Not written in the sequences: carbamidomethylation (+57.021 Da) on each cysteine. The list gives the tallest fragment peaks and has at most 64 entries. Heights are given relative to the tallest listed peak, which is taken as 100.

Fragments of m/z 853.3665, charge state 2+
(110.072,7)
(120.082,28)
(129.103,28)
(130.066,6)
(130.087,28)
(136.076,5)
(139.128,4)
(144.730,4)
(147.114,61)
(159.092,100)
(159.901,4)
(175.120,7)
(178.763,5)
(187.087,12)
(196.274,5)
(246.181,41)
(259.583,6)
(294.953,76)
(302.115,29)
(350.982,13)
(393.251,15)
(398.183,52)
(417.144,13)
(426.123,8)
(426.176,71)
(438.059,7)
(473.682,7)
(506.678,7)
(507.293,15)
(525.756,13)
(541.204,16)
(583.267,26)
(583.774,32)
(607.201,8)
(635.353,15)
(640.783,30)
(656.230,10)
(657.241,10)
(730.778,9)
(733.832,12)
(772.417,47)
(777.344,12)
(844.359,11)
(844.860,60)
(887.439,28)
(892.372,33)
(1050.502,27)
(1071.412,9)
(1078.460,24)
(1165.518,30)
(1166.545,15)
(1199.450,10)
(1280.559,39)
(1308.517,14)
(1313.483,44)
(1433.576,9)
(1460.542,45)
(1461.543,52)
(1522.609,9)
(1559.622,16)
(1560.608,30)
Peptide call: (pyro)-QGAWDDYDHQNFVK - almost certain
Formula: C77H100N20O25 | Calculated mass: 1704.7168 Da | Precursor error: +0.9 ppm | Explained intensity: 76% | Protein match: Coiled-coil domain-containing protein 112 (CCDC112, Q8NEF3) | Taxon: Homo sapiens | Measured neutral mass: 1704.718 Da | Residues whose order the peaks leave open: Q1-A3
Assignments: 147.114 (y1); 246.181 (y2); 393.251 (y3); 507.293 (y4); 635.353 (y5); 772.417 (y6); 887.439 (y7); 1050.502 (y8); 525.756 (y8++); 1165.518 (y9); 583.267 (y9++); 1280.559 (y10); 640.783 (y10++); 733.832 (y11++); 426.176 (b4); 541.204 (b5); 656.230 (b6); 1199.450 (b10); 1313.483 (b11); 657.241 (b11++); 1460.542 (b12); 730.778 (b12++); 1559.622 (b13); 129.103 (y1-H2O); 130.087 (y1-NH3); 398.183 (a4); 844.359 (parent-H2O++); 844.860 (parent-NH3++); 302.115 (internal-WD); 417.144 (internal-WDD); 110.072 (imm H); 120.082 (imm F); 136.076 (imm Y); 159.092 (imm W); 583.774 (y9++ 13C); 1461.543 (b12 13C)

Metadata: Material from Homo sapiens was analysed. Proteolytic enzyme: trypsin. Fragmentation = HCD.